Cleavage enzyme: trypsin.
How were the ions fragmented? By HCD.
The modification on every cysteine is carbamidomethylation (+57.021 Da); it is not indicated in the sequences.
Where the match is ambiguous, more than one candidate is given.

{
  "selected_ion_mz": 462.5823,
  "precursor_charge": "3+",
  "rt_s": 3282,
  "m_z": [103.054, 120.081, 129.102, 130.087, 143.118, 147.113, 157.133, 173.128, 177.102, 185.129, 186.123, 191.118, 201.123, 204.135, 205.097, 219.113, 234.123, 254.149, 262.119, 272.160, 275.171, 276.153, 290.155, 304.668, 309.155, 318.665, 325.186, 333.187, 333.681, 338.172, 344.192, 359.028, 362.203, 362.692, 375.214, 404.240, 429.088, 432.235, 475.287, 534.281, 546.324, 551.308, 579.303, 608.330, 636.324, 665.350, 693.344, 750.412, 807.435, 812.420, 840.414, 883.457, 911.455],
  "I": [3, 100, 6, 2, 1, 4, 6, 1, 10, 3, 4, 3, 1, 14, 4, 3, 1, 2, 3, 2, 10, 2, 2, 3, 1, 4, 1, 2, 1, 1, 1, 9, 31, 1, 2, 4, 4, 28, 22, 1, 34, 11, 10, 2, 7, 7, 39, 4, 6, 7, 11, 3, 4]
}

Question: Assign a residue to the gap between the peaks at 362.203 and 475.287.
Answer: Subtraction gives 113.084, which matches the residue mass of leucine or isoleucine (L/I) (113.084).

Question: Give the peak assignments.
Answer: 120.081 = immonium F, 129.102 = y1-H2O+, 130.087 = y1-NH3+, 147.113 = y1+, 157.133 = int AI-CO, 173.128 = int IS-CO, 177.102 = int GF-CO, 185.129 = int AI, 186.123 = y2-H2O+, 191.118 = int FA-CO, 201.123 = int IS, 204.135 = y2+, 205.097 = int GF, 219.113 = int FA, 254.149 = int AIS-H2O, 262.119 = int GFG, 272.160 = int AIS, 275.171 = y3+, 290.155 = b5++, 318.665 = b6++, 338.172 = b7-H2O++, 344.192 = y4-H2O+, 362.203 = y4+, 375.214 = b3+, 404.240 = a4+, 432.235 = b4+, 475.287 = y5+, 546.324 = y6+, 551.308 = a5+, 579.303 = b5+, 608.330 = a6+, 636.324 = b6+, 665.350 = a7+, 693.344 = b7+, 750.412 = y8+, 807.435 = y9+, 812.420 = a8+, 840.414 = b8+, 883.457 = a9+, 911.455 = b9+

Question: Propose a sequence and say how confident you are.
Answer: R[+14.0157]GFGFGGFAISAGK, probability 99%

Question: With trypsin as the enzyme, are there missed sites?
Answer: No, none.

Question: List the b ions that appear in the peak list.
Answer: b3, b4, b5, b6, b7, b8 and b9.

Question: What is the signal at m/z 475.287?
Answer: At m/z 475.287: y5+, corresponding to the last 5 residues (ISAGK), charge 1+.